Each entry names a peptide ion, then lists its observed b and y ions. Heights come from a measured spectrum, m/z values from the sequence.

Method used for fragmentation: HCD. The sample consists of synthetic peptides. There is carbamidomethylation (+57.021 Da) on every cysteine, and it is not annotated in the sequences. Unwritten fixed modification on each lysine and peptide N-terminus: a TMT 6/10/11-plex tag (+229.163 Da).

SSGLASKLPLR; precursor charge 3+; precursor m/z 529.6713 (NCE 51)
• 1270.804	20 "y10"
• 1013.667	40 "y7"
• 942.630	30 "y6"
• 732.409	190 "b6"
• 645.377	340 "b5"
• 635.906	20 "y10++"
• 601.879	30 "b8++"
• 592.390	10 "y9++"
• 574.340	530 "b4"
• 545.337	350 "b7++"
• 507.337	10 "y7++"
• 498.340	190 "y4"
• 471.819	10 "y6++"
• 461.256	700 "b3"
• 404.234	200 "b2"
• 385.256	330 "y3"
• 317.202	190 "b1"
• 288.203	50 "y2"
• 175.119	1000 "y1"

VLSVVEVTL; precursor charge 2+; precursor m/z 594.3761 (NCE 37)
• 955.603	90 "b7"
• 856.534	1000 "b6"
• 727.492	630 "b5"
• 628.423	800 "b4"
• 529.355	270 "b3"
• 442.323	100 "b2"
• 329.239	120 "b1"
• 233.150	390 "y2"
• 132.102	80 "y1"

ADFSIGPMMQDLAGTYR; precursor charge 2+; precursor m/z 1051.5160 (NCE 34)
• 1686.798	140 "y15"
• 1606.781	30 "b13"
• 1539.729	120 "y14"
• 1535.744	30 "b12"
• 1452.697	120 "y13"
• 1422.660	240 "b11"
• 1339.613	490 "y12"
• 1307.633	60 "b10"
• 1282.592	210 "y11"
• 1179.574	60 "b9"
• 1054.499	60 "y9"
• 1048.533	120 "b8"
• 923.458	80 "y8"
• 820.440	350 "b6"
• 795.400	70 "y7"
• 763.419	470 "b5"
• 680.373	850 "y6"
• 650.335	590 "b4"
• 567.289	90 "y5"
• 563.303	260 "b3"
• 496.251	120 "y4"
• 439.230	30 "y3"
• 416.234	1000 "b2"
• 338.182	50 "y2"
• 301.207	220 "b1"
• 175.119	240 "y1"

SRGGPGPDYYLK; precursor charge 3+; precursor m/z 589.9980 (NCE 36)
• 1392.711	10 "b11"
• 1279.627	20 "b10"
• 1181.640	10 "y8"
• 1116.564	30 "b9"
• 1084.588	30 "y7"
• 1027.566	30 "y6"
• 953.500	120 "b8"
• 930.513	50 "y5"
• 815.486	310 "y4"
• 741.421	40 "b6"
• 726.396	20 "y11++"
• 696.859	50 "b11++"
• 652.423	230 "y3"
• 640.317	130 "b10++"
• 587.346	20 "b4"
• 558.785	130 "b9++"
• 514.287	20 "y6++"
• 489.360	370 "y2"
• 477.254	1000 "b8++"
• 473.303	10 "b2"
• 419.740	40 "b7++"
• 376.276	340 "y1"
• 371.214	60 "b6++"
• 342.703	30 "b5++"
• 317.202	10 "b1"
• 294.177	30 "b4++"
• 265.666	10 "b3++"
• 237.155	30 "b2++"

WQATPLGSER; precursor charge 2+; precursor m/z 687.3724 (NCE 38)
• 1199.626	130 "b9"
• 1070.583	50 "b8"
• 983.551	70 "b7"
• 958.495	350 "y9"
• 926.530	150 "b6"
• 830.437	330 "y8"
• 813.446	50 "b5"
• 759.400	150 "y7"
• 716.393	860 "b4"
• 658.352	420 "y6"
• 615.345	530 "b3"
• 561.299	30 "y5"
• 544.308	580 "b2"
• 448.215	130 "y4"
• 416.250	670 "b1"
• 391.194	50 "y3"
• 304.162	90 "y2"
• 175.119	1000 "y1"

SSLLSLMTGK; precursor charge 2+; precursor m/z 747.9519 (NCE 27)
• 1178.702	286 "y9"
• 1091.670	143 "y8"
• 1062.607	286 "b8"
• 978.586	571 "y7"
• 961.559	428 "b7"
• 865.501	1000 "y6"
• 830.518	571 "b6"
• 778.469	286 "y5"
• 717.434	571 "b5"
• 665.385	857 "y4"
• 630.402	857 "b4"
• 534.345	714 "y3"
• 517.318	714 "b3"
• 433.297	428 "y2"
• 404.234	286 "b2"
• 376.276	286 "y1"
• 317.202	286 "b1"

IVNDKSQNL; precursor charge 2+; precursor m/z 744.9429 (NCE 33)
• 1243.741	10 "b7"
• 1146.632	420 "y8"
• 1047.563	260 "y7"
• 1028.651	10 "b5"
• 933.520	90 "y6"
• 818.493	630 "y5"
• 679.396	1000 "b8++"
• 671.393	930 "b4"
• 622.374	650 "b7++"
• 558.345	200 "b6++"
• 556.366	130 "b3"
• 514.829	280 "b5++"
• 442.323	400 "b2"
• 374.203	10 "y3"
• 343.254	890 "b1"
• 246.145	40 "y2"

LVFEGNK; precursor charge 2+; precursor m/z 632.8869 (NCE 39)
• 922.520	530 "y6"
• 889.498	100 "b6"
• 823.451	690 "y5"
• 775.455	90 "b5"
• 718.434	340 "b4"
• 676.383	330 "y4"
• 589.391	250 "b3"
• 547.340	640 "y3"
• 490.319	120 "y2"
• 442.323	730 "b2"
• 376.276	240 "y1"
• 343.254	1000 "b1"

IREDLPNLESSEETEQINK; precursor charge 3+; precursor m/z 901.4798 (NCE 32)
• 1960.007	10 "y15"
• 1741.881	20 "b13"
• 1612.838	30 "b12"
• 1522.743	50 "y11"
• 1483.795	20 "b11"
• 1396.763	40 "b10"
• 1393.701	120 "y10"
• 1309.731	130 "b9"
• 1306.669	70 "y9"
• 1219.637	90 "y8"
• 1180.689	60 "b8"
• 1164.082	30 "b18++"
• 1107.060	60 "b17++"
• 1090.594	170 "y7"
• 1067.605	150 "b7"
• 1050.518	250 "b16++"
• 986.489	250 "b15++"
• 961.552	340 "y6"
• 953.562	10 "b6"
• 923.965	10 "y14++"
• 921.968	170 "b14++"
• 871.444	460 "b13++"
• 860.504	310 "y5"
• 856.509	200 "b5"
• 806.923	340 "b12++"
• 743.425	490 "b4"
• 742.401	180 "b11++"
• 731.461	430 "y4"
• 698.885	270 "b10++"
• 655.369	610 "b9++"
• 628.398	40 "b3"
• 603.403	570 "y3"
• 590.848	240 "b8++"
• 534.306	370 "b7++"
• 499.355	20 "b2"
• 490.319	1000 "y2"
• 477.285	70 "b6++"
• 428.758	90 "b5++"
• 376.276	360 "y1"
• 372.216	510 "b4++"
• 343.254	50 "b1"
• 314.703	10 "b3++"
• 302.205	10 "y3++"

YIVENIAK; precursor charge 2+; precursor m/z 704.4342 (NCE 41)
• 1032.593	60 "b7"
• 1015.635	90 "y7"
• 961.556	110 "b6"
• 902.551	160 "y6"
• 848.472	340 "b5"
• 803.482	170 "y5"
• 734.429	270 "b4"
• 674.440	190 "y4"
• 605.386	270 "b3"
• 560.397	130 "y3"
• 506.318	600 "b2"
• 447.313	430 "y2"
• 393.234	1000 "b1"
• 376.276	400 "y1"

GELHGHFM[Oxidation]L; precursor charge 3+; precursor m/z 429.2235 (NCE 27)
• 757.345	10 "y6"
• 723.399	90 "b5"
• 666.377	50 "b4"
• 620.286	50 "y5"
• 577.784	240 "b8++"
• 529.318	170 "b3"
• 504.267	530 "b7++"
• 435.718	30 "y7++"
• 430.732	1000 "b6++"
• 426.206	30 "y3"
• 416.234	240 "b2"
• 379.176	20 "y6++"
• 362.203	60 "b5++"
• 333.692	60 "b4++"
• 279.137	60 "y2"
• 132.102	70 "y1"

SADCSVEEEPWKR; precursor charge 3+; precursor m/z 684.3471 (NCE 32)
• 1301.705	20 "y8"
• 1236.525	280 "b9"
• 1202.637	60 "y7"
• 1107.483	230 "b8"
• 1073.594	50 "y6"
• 978.440	230 "b7"
• 944.552	40 "y5"
• 938.961	260 "b12++"
• 867.920	120 "y12++"
• 849.397	170 "b6"
• 832.401	100 "y11++"
• 815.509	200 "y4"
• 774.888	440 "y10++"
• 750.329	220 "b5"
• 718.456	20 "y3"
• 694.872	40 "y9++"
• 663.297	80 "b4"
• 651.356	30 "y8++"
• 601.822	50 "y7++"
• 537.301	300 "y6++"
• 503.266	360 "b3"
• 472.779	450 "y5++"
• 408.258	1000 "y4++"
• 388.239	50 "b2"
• 359.732	10 "y3++"
• 317.202	70 "b1"
• 266.692	20 "y2++"
• 175.119	200 "y1"

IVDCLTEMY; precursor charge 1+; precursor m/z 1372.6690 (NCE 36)
• 1060.555	130 "b7"
• 931.512	180 "b6"
• 830.464	230 "b5"
• 717.380	560 "b4"
• 557.350	1000 "b3"
• 442.323	340 "b2"
• 343.254	740 "b1"

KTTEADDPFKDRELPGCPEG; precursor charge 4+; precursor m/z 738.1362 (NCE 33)
• 1219.657	60 "b7"
• 1104.630	20 "b6"
• 1016.486	20 "y16++"
• 1014.467	30 "y9"
• 923.454	30 "y14++"
• 883.470	140 "b17+++"
• 865.940	480 "y13++"
• 830.127	30 "b16+++"
• 778.768	60 "b14+++"
• 741.074	40 "b13+++"
• 732.393	20 "b9++"
• 729.324	10 "y7"
• 698.060	10 "b12+++"
• 646.026	100 "b11+++"
• 616.240	70 "y6"
• 610.332	1000 "b7++"
• 607.684	10 "b10+++"
• 552.819	130 "b6++"
• 495.305	20 "b5++"
• 462.165	20 "y4"
• 459.787	50 "b4++"
• 395.265	30 "b3++"
• 344.742	30 "b2++"
• 302.135	310 "y3"
• 294.218	30 "b1++"
• 205.082	20 "y2"